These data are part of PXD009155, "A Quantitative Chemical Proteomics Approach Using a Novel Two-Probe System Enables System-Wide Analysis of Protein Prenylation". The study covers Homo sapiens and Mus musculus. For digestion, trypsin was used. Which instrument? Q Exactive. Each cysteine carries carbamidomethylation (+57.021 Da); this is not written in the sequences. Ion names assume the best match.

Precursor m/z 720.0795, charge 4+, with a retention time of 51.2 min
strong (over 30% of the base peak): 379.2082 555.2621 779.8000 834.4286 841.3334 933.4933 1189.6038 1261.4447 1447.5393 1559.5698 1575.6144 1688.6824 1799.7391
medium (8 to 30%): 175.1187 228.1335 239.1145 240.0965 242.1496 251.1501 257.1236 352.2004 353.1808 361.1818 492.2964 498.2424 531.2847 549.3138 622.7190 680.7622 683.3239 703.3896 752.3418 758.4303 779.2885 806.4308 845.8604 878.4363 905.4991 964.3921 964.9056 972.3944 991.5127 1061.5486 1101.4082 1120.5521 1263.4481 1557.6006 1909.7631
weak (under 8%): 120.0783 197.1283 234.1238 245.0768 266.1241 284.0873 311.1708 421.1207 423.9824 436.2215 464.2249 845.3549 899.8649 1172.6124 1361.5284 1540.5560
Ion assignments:
175.1187 → y1 +R
361.1818 → y3 +GE
498.2424 → y4 +H
555.2621 → y5 +G
683.3239 → y6 +Q
1101.4082 → y9 +M[Oxidation]E[Dehydrated]C
1261.4447 → y10 +C
680.7622 → y11++ +V
1447.5393 → y12 +S
1575.6144 → y13 +Q
1688.6824 → y14 +I
251.1501 → b2 +IH
379.2082 → b3 +Q
492.2964 → b4 +I
549.3138 → b5 +G
703.3896 → b7 +PG
352.2004 → b7++
834.4286 → b8 +M
933.4933 → b9 +V
1061.5486 → b10 +Q
531.2847 → b10++
1189.6038 → b11 +Q
622.7190 → y10-NH3++
1557.6006 → y13-H2O
779.2885 → y13-H2O++
779.8000 → y13-NH3++
1799.7391 → y15-NH3
899.8649 → y15-H2O++
964.3921 → y16-NH3++
806.4308 → a8
905.4991 → a9
228.1335 → int. VQ
242.1496 → int. QI
257.1236 → int. QQ
266.1241 → int. HQ
Top hit: IHQIGPGMVQQIQSVCM[Oxidation]E[Dehydrated]CQGHGER
Match confidence: 0.85
Lower-ranked matches: none close
Precursor mass error: -1.7 ppm | Explained intensity: 72% | Bonds covered: 19 of 24 | Stretches of unproven order: I1-H2, P6-G7, M17-C19, G23-E24